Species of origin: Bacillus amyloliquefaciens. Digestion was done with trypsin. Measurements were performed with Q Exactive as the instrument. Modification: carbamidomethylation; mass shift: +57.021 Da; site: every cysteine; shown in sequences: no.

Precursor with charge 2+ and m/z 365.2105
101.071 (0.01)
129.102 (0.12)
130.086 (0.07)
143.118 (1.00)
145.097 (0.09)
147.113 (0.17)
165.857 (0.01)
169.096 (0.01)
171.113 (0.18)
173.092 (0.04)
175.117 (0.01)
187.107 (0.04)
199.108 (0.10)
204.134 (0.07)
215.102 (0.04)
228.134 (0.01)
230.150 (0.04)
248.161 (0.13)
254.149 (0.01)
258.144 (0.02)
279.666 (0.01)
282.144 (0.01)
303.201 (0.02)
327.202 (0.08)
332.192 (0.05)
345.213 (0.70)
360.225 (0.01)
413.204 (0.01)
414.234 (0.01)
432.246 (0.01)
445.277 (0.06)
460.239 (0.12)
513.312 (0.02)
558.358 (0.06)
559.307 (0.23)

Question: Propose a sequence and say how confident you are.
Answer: GIVDPTK
Match confidence: very high, 99%

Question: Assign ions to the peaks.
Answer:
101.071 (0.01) ?
129.102 (0.12) y1-H2O
130.086 (0.07) y1-NH3
143.118 (1.00) a2
145.097 (0.09) ?
147.113 (0.17) y1
165.857 (0.01) ?
169.096 (0.01) ?
171.113 (0.18) b2
173.092 (0.04) ?
175.117 (0.01) ?
187.107 (0.04) internal-VD-CO
199.108 (0.10) internal-PT
204.134 (0.07) ?
215.102 (0.04) internal-VD
228.134 (0.01) ?
230.150 (0.04) y2-H2O
248.161 (0.13) y2
254.149 (0.01) ?
258.144 (0.02) ?
279.666 (0.01) ?
282.144 (0.01) ?
303.201 (0.02) ?
327.202 (0.08) y3-H2O
332.192 (0.05) ?
345.213 (0.70) y3
360.225 (0.01) ?
413.204 (0.01) internal-VDPT
414.234 (0.01) ?
432.246 (0.01) ?
445.277 (0.06) ?
460.239 (0.12) y4
513.312 (0.02) ?
558.358 (0.06) ?
559.307 (0.23) y5

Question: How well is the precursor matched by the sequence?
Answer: The calculated m/z equals 365.2107; accordingly, the error equals -0.6 ppm.

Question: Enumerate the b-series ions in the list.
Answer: b2.

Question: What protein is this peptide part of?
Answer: Chaperonin GroEL (groL, A0A9Q3LHX1), residues 489 to 495 (not unique: other genes encoding it, 1).

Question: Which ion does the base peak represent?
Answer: Peak at m/z 143.118, assigned a2: the first 2 residues (GI), charge 1+, minus CO.